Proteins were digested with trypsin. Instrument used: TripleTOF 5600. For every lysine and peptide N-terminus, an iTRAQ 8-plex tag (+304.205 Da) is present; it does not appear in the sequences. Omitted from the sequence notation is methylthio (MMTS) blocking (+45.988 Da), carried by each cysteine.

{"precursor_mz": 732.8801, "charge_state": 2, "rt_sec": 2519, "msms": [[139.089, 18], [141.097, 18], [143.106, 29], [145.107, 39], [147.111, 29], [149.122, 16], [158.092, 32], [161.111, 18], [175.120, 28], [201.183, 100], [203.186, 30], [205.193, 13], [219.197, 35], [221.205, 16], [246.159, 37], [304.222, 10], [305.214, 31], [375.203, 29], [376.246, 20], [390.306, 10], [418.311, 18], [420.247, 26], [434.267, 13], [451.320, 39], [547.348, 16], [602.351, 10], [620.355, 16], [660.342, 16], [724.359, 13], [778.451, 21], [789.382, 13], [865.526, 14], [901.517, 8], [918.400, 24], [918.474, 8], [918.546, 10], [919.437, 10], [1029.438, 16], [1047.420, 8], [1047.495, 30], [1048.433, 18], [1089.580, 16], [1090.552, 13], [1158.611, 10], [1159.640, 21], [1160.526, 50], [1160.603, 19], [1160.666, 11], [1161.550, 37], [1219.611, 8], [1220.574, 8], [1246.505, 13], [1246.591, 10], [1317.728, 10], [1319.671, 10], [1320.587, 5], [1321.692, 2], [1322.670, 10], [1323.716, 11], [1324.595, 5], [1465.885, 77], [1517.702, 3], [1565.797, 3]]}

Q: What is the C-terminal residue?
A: Arginine (R).

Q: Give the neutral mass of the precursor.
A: 1463.746 Da [(m/z − 1.00728) × 2].

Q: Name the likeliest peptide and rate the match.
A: IEEELGDEAR
Confidence: confident, 99%

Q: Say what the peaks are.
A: 175.120: y1 | 246.159: y2 | 375.203: y3 | 660.342: y6 | 789.382: y7 | 547.348: b2 | 1090.552: b7 | 1219.611: b8 | 158.092: y1-NH3 | 390.306: a1 | 305.214: cleaved tag

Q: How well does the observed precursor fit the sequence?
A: Error in ppm: +3.1 (calculated m/z 732.8778).

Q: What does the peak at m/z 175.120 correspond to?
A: mz=175.120; ion=y1; description=the last residue (R), charge 1+

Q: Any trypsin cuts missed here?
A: Zero.